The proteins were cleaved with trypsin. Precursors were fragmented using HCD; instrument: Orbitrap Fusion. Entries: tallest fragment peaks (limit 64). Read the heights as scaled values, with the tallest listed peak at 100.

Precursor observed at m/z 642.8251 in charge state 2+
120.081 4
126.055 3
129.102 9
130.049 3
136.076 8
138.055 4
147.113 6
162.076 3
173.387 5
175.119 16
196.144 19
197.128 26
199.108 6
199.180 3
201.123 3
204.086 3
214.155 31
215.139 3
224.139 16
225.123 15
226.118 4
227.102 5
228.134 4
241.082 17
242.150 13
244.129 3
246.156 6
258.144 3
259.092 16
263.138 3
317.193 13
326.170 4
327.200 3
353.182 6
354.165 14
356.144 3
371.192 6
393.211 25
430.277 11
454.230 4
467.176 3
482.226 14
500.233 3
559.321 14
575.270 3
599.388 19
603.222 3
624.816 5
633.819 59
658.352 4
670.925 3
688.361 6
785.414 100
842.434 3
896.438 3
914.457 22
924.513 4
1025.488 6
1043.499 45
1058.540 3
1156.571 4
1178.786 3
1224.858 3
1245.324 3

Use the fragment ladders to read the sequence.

The precursor, m/z 642.8251 with charge state 2+, has neutral mass 1283.636 Da.

y ladder (C-terminus first), start = water + proton (19.018):
y1 175.119: +156.101 = R
y2 246.156: +71.037 = A
y3 317.193: +71.037 = A
y4 430.277: +113.084 = L/I
y5 559.321: +129.044 = E
y6 688.361: +129.040 = E
y7 785.414: +97.053 = P
y8 914.457: +129.043 = E
y9 1043.499: +129.042 = E
Going from the last y ion to the whole peptide (MH+): 241.14 = a gap consistent with L/I + Q

From a start of one proton (1.007), the b ions read from the N-terminal end:
b2 242.150: +241.143 = a gap consistent with L/I + Q
b3 371.192: +129.042 = E
b4 500.233: +129.041 = E

What the steps support is <gap 241.143>EEPEELAAR; they leave the rest open. L is written for L/I.

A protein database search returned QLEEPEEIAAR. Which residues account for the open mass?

241.143 = QL (calculated 241.143)
Calculated mass 1283.636 Da; observed 1283.636 Da.

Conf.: almost certain, 99%
Peak labels:
785.414 y7
633.819 precursor-H2O²⁺
1043.499 y9
214.155 a2
393.211 y7²⁺
914.457 y8
241.082 internal EE-H2O
175.119 y1
224.139 b2-H2O
259.092 internal EE
225.123 b2-NH3
354.165 b3-NH3
559.321 y5
482.226 b4-H2O
242.150 b2
317.193 y3
430.277 y4
353.182 b3-H2O
688.361 y6
1025.488 y9-H2O
246.156 y2
199.108 internal EP-CO
371.192 b3
227.102 internal EP
356.144 internal EEP
500.233 b4
896.438 y8-H2O